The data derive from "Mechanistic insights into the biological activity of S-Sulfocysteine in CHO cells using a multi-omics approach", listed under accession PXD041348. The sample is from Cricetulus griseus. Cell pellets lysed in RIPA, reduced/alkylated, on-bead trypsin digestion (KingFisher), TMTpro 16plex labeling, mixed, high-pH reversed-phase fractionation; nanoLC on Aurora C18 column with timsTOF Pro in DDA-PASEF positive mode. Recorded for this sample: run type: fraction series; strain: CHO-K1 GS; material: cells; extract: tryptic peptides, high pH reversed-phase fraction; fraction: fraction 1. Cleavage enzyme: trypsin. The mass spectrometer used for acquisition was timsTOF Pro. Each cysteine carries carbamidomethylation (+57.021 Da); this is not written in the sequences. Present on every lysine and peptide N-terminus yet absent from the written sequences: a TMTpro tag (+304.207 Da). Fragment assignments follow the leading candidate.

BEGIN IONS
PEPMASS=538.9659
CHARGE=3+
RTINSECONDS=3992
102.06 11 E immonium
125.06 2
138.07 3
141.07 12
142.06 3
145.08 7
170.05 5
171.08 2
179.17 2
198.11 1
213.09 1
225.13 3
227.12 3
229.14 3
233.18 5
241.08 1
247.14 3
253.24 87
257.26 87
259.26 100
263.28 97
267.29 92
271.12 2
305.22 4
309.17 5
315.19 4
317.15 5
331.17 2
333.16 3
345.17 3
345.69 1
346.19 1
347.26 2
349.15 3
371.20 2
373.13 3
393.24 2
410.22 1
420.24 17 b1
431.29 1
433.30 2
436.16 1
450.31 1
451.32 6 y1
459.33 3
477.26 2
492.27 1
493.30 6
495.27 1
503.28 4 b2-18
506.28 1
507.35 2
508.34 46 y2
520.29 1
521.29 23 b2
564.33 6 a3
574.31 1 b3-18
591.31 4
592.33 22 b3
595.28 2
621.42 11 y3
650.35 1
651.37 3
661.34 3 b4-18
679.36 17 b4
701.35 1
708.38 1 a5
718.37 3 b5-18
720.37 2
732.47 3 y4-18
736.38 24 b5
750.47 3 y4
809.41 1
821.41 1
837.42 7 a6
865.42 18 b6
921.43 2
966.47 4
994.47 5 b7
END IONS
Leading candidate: DTASGEEIGK
Match probability: 0.99
Formula: C56[13C]14H117N13[15N]4O25
Error: +0.1 ppm
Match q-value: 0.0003